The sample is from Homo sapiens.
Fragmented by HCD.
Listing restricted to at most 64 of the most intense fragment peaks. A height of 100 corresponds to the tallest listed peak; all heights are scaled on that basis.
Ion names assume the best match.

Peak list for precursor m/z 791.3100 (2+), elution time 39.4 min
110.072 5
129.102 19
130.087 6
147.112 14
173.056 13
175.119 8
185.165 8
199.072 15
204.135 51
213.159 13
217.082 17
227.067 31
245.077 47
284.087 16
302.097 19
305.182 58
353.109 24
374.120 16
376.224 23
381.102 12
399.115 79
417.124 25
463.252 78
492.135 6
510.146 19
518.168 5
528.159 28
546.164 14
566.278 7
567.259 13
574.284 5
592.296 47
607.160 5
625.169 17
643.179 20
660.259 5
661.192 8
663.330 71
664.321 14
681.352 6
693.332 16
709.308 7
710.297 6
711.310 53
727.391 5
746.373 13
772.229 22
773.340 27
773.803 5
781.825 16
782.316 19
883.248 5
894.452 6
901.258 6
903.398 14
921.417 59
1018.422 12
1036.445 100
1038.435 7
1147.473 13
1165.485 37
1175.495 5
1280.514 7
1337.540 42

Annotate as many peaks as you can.
147.112 [y1+], 204.135 [y2+], 305.182 [y3+], 376.224 [y4+], 463.252 [y5+], 592.296 [y6+], 663.330 [y7+], 921.417 [y9+], 1036.445 [y10+], 1165.485 [y11+], 1280.514 [y12+], 1337.540 [y13+], 245.077 [b2+], 302.097 [b3+], 417.124 [b4+], 546.164 [b5+], 661.192 [b6+], 129.102 [y1-H2O+], 130.087 [y1-NH3+], 574.284 [y6-H2O+], 903.398 [y9-H2O+], 1018.422 [y10-H2O+], 1147.473 [y11-H2O+], 660.259 [y13-H2O++], 227.067 [b2-H2O+], 284.087 [b3-H2O+], 399.115 [b4-H2O+], 528.159 [b5-H2O+], 643.179 [b6-H2O+], 772.229 [b7-H2O+], 901.258 [b8-H2O+], 217.082 [a2+], 782.316 [p-H2O++], 173.056 [int. DG], 374.120 [int. EDE]

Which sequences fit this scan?
EDGDEDEEAESATGK
Probability: 99%
Also possible: none

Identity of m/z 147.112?
Assignment for m/z 147.112: y1+, i.e. the last residue (K), charge 1+.

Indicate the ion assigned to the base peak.
The peak at m/z 1036.445 is y10+: the last 10 residues (DEEAESATGK), charge 1+.

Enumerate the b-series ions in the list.
b2, b3, b4, b5 and b6.

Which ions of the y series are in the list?
y1, y2, y3, y4, y5, y6, y7, y9, y10, y11, y12 and y13.